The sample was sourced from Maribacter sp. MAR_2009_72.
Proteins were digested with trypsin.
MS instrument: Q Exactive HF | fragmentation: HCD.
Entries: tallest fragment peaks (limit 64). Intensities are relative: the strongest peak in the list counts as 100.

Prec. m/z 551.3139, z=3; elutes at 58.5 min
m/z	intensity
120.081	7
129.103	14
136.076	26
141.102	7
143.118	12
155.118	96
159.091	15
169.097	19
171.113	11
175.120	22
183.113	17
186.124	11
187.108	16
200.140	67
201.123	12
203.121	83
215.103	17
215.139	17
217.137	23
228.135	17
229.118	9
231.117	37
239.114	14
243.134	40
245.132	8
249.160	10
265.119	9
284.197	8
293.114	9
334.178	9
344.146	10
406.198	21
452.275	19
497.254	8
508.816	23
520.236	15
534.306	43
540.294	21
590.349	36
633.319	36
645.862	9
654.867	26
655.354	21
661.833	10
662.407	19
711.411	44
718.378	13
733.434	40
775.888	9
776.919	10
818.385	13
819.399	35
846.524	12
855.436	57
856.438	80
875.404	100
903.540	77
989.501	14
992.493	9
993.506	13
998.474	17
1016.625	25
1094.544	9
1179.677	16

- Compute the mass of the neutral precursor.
  1650.920 Da; that is (m/z − 1.00728) times 3.

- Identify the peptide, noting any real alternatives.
  VMIEYLGLAKPYVR
Est. probability: 99%

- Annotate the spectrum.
  203.121 a2, 903.540 y8, 711.411 y12 2+, 534.306 y4, 733.434 y6, 231.117 b2, 590.349 y10 2+, 654.867 y11 2+, 136.076 imm(Y), 1016.625 y9, 508.816 y9 2+, 175.120 y1, 406.198 int(IEY), 662.407 y5, 452.275 y8 2+, 1179.677 y10, 846.524 y7, 776.919 y13 2+, 334.178 int(YLG), 645.862 y11-H2O 2+, 284.197 int(LGL)

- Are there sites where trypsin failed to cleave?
  Count: 0.

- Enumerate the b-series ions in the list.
  b2.

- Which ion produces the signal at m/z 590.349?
  At m/z 590.349 the ion is y10 2+, which denotes the last 10 residues (YLGLAKPYVR), charge 2+.